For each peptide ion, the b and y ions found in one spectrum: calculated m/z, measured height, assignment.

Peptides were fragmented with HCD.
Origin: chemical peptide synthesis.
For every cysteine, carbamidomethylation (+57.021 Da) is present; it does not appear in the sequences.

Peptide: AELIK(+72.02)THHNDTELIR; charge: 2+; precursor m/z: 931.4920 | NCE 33
175.1190 : 552 "y_1"
201.0870 : 556 "b_2"
288.2030 : 52 "y_2"
314.1711 : 896 "b_3"
401.2871 : 203 "y_3"
427.2551 : 117 "b_4"
499.2567 : 145 "y_8²⁺"
530.3297 : 32 "y_4"
567.7861 : 263 "y_9²⁺"
618.3100 : 160 "y_10²⁺"
627.3712 : 60 "b_5"
631.3774 : 529 "y_5"
718.3680 : 433 "y_11²⁺"
728.4189 : 63 "b_6"
731.3521 : 123 "b_12²⁺"
746.4043 : 150 "y_6"
774.9101 : 160 "y_12²⁺"
831.4521 : 224 "y_13²⁺"
860.4472 : 498 "y_7"
865.4778 : 78 "b_7"
895.9734 : 35 "y_14²⁺"
997.5061 : 999 "y_8"
1002.5367 : 85 "b_8"
1116.5796 : 44 "b_9"
1134.5651 : 794 "y_9"
1231.6066 : 131 "b_10"
1235.6127 : 885 "y_10"
1435.7288 : 520 "y_11"
1461.6969 : 56 "b_12"
1548.8129 : 97 "y_12"
1574.7809 : 39 "b_13"

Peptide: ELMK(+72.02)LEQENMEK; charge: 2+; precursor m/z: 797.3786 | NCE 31
147.1128 : 382 "y_1"
243.1339 : 657 "b_2"
276.1554 : 170 "y_2"
374.1744 : 159 "b_3"
407.1959 : 221 "y_3"
454.1949 : 21 "y_7²⁺"
521.2388 : 160 "y_4"
537.2628 : 128 "b_8²⁺"
574.2905 : 186 "b_4"
610.7950 : 220 "y_9²⁺"
650.2814 : 182 "y_5"
687.3746 : 80 "b_5"
778.3400 : 225 "y_6"
907.3826 : 668 "y_7"
944.4758 : 23 "b_7"
1020.4666 : 999 "y_8"
1220.5828 : 209 "y_9"
1351.6232 : 202 "y_10"

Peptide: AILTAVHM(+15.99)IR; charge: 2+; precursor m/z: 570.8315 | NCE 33
175.1190 : 393 "y_1"
185.1284 : 997 "b_2"
288.2030 : 112 "y_2"
298.2125 : 207 "b_3"
336.1865 : 143 "y_5²⁺"
371.7051 : 203 "y_6²⁺"
399.2602 : 122 "b_4"
422.2289 : 448 "y_7²⁺"
435.2384 : 184 "y_3"
470.2973 : 47 "b_5"
478.7709 : 461 "y_8²⁺"
535.3130 : 46 "y_9²⁺"
572.2973 : 682 "y_4"
671.3657 : 481 "y_5"
706.4246 : 13 "b_7"
742.4028 : 646 "y_6"
843.4506 : 999 "y_7"
853.4600 : 35 "b_8"
956.5346 : 631 "y_8"

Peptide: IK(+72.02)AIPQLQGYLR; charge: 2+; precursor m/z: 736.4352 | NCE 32
175.1190 : 47 "y_1"
288.2030 : 14 "y_2"
314.2074 : 425 "b_2"
385.2445 : 781 "b_3"
439.2481 : 4 "y_7²⁺"
451.2664 : 8 "y_3"
487.7745 : 44 "y_8²⁺"
498.3286 : 59 "b_4"
508.2878 : 32 "y_4"
544.3166 : 26 "y_9²⁺"
595.3813 : 1 "b_5"
636.3464 : 45 "y_5"
723.4399 : 3 "b_6"
749.4304 : 31 "y_6"
877.4890 : 20 "y_7"
974.5418 : 999 "y_8"
1087.6259 : 98 "y_9"
1158.6630 : 272 "y_10"
1358.7791 : 5 "y_11"

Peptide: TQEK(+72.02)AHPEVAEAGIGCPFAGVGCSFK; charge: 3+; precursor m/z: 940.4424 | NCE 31
147.1128 : 887 "y_1"
230.1135 : 456 "b_2"
280.1397 : 78 "b_4²⁺"
294.1812 : 169 "y_2"
377.6812 : 33 "y_7²⁺"
381.2133 : 454 "y_3"
486.7340 : 418 "y_9²⁺"
497.2354 : 110 "b_8²⁺"
541.2439 : 141 "y_4"
582.2882 : 191 "b_10²⁺"
598.2654 : 89 "y_5"
630.3093 : 834 "b_5"
646.8095 : 532 "b_11²⁺"
682.3281 : 999 "b_12²⁺"
710.8388 : 705 "b_13²⁺"
754.3552 : 81 "y_7"
767.3682 : 671 "b_6"
767.3808 : 671 "b_14²⁺"
825.3923 : 454 "y_8"
864.3976 : 113 "y_17²⁺"
924.4332 : 217 "b_17²⁺"
972.4608 : 40 "y_9"
1061.9967 : 92 "b_20²⁺"
1092.5320 : 191 "b_9"
1163.5691 : 393 "b_10"
1286.5657 : 329 "y_12"
1292.6117 : 236 "b_11"
1363.6488 : 244 "b_12"
1420.6703 : 791 "b_13"
1527.7083 : 146 "y_15"
1533.7544 : 453 "b_14"
1590.7759 : 79 "b_15"
1656.7509 : 196 "y_16"

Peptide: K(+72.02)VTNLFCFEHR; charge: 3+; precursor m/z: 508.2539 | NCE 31
156.5926 : 66 "y_2²⁺"
175.1190 : 896 "y_1"
201.1234 : 252 "b_3²⁺"
258.1448 : 116 "b_4²⁺"
294.6481 : 116 "y_4²⁺"
300.1918 : 502 "b_2"
312.1779 : 962 "y_2"
314.6869 : 7 "b_5²⁺"
388.2211 : 13 "b_6²⁺"
401.2395 : 141 "b_3"
441.2205 : 488 "y_3"
468.2364 : 13 "b_7²⁺"
515.2824 : 588 "b_4"
588.2889 : 999 "y_4"
628.3665 : 792 "b_5"
748.3195 : 6 "y_5"
895.3879 : 4 "y_6"

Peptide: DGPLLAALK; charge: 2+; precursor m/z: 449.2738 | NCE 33
147.1128 : 505 "y_1"
173.0557 : 92 "b_2"
260.1969 : 404 "y_2"
270.1085 : 221 "b_3"
331.2340 : 271 "y_3"
363.2496 : 457 "y_7²⁺"
383.1925 : 35 "b_4"
402.2711 : 567 "y_4"
515.3552 : 999 "y_5"
628.4392 : 640 "y_6"
725.4920 : 180 "y_7"
782.5134 : 30 "y_8"

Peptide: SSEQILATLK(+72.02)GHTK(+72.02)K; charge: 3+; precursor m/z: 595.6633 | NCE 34
147.1128 : 553 "y_1"
175.0713 : 302 "b_2"
304.1139 : 153 "b_3"
347.2289 : 277 "y_2"
421.7402 : 181 "y_6²⁺"
432.1725 : 301 "b_4"
448.2766 : 358 "y_3"
478.2822 : 158 "y_7²⁺"
528.8060 : 412 "y_8²⁺"
545.2566 : 115 "b_5"
564.3246 : 529 "y_9²⁺"
585.3355 : 252 "y_4"
620.8666 : 573 "y_10²⁺"
642.3569 : 973 "y_5"
677.4086 : 173 "y_11²⁺"
842.4730 : 999 "y_6"
955.5571 : 460 "y_7"
1056.6047 : 564 "y_8"
1127.6418 : 536 "y_9"
1240.7260 : 341 "y_10"

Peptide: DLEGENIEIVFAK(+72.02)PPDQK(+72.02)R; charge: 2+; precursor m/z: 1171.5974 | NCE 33
175.1190 : 46 "y_1"
229.1183 : 52 "b_2"
358.1609 : 43 "b_3"
375.2350 : 24 "y_2"
415.1823 : 26 "b_4"
503.2936 : 166 "y_3"
544.2249 : 46 "b_5"
618.3206 : 39 "y_4"
658.2679 : 57 "b_6"
715.3734 : 30 "y_5"
771.3519 : 80 "b_7"
812.4261 : 999 "y_6"
814.4143 : 57 "b_14²⁺"
900.3945 : 51 "b_8"
1012.5422 : 198 "y_7"
1083.5793 : 167 "y_8"
1112.5470 : 14 "b_10"
1230.6477 : 291 "y_9"
1329.7162 : 241 "y_10"
1442.8002 : 113 "y_11"
1571.8428 : 112 "y_12"
1684.9269 : 25 "y_13"

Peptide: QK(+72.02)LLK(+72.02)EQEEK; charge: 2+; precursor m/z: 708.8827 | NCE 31
147.1128 : 999 "y_1"
276.1554 : 354 "y_2"
329.1819 : 726 "b_2"
405.1980 : 337 "y_3"
431.7113 : 34 "y_6²⁺"
442.2660 : 651 "b_3"
488.2533 : 127 "y_7²⁺"
506.7873 : 16 "b_7²⁺"
533.2566 : 301 "y_4"
555.3501 : 131 "b_4"
571.3086 : 25 "b_8²⁺"
644.8534 : 67 "y_9²⁺"
662.2991 : 777 "y_5"
755.4662 : 31 "b_5"
862.4153 : 906 "y_6"
884.5088 : 19 "b_6"
975.4993 : 889 "y_7"
1088.5834 : 767 "y_8"
1270.6525 : 57 "b_9"
1288.6995 : 17 "y_9"

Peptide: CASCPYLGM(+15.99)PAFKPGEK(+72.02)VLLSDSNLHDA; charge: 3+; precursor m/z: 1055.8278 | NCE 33
342.1408 : 916 "y_3"
455.2249 : 172 "y_4"
569.2678 : 95 "y_5"
656.2998 : 328 "y_6"
771.3268 : 117 "y_7"
833.9178 : 128 "y_15²⁺"
858.3588 : 477 "y_8"
897.9653 : 190 "y_16²⁺"
971.4429 : 449 "y_9"
1055.5444 : 999 "y_19²⁺"
1084.5270 : 442 "y_10"
1157.5729 : 420 "y_21²⁺"
1183.5953 : 157 "y_11"
1295.6465 : 156 "y_23²⁺"
1344.1729 : 452 "y_24²⁺"
1383.7114 : 169 "y_12"
1666.8282 : 888 "y_15"

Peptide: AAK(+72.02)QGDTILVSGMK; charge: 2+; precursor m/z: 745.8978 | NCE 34
143.0815 : 123 "b_2"
147.1128 : 155 "y_1"
278.1533 : 58 "y_2"
335.1747 : 126 "y_3"
343.1976 : 799 "b_3"
422.2068 : 593 "y_4"
471.2562 : 34 "b_4"
521.2752 : 277 "y_5"
634.3593 : 342 "y_6"
674.8607 : 68 "y_12²⁺"
747.4433 : 91 "y_7"
848.4910 : 211 "y_8"
963.5179 : 136 "y_9"
970.5204 : 23 "b_9"
1020.5394 : 999 "y_10"
1148.5980 : 512 "y_11"
1348.7141 : 49 "y_12"

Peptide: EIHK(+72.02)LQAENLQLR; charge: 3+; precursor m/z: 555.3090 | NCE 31
175.1190 : 403 "y_1"
208.6344 : 23 "y_3²⁺"
243.1339 : 120 "b_2"
265.1765 : 62 "y_4²⁺"
288.2030 : 322 "y_2"
290.6581 : 11 "b_4²⁺"
322.1979 : 19 "y_5²⁺"
380.1928 : 224 "b_3"
386.7192 : 18 "y_6²⁺"
411.2294 : 138 "b_6²⁺"
416.2616 : 494 "y_3"
446.7480 : 61 "b_7²⁺"
486.2671 : 6 "y_8²⁺"
511.2693 : 84 "b_8²⁺"
529.3456 : 469 "y_4"
568.2908 : 43 "b_9²⁺"
580.3090 : 235 "b_4"
624.8328 : 3 "b_10²⁺"
643.3886 : 999 "y_5"
693.3930 : 338 "b_5"
772.4312 : 402 "y_6"
821.4516 : 213 "b_6"
843.4683 : 457 "y_7"
892.4887 : 150 "b_7"
971.5269 : 53 "y_8"
1021.5313 : 50 "b_8"
1084.6110 : 14 "y_9"
1135.5742 : 8 "b_9"
1421.7859 : 15 "y_11"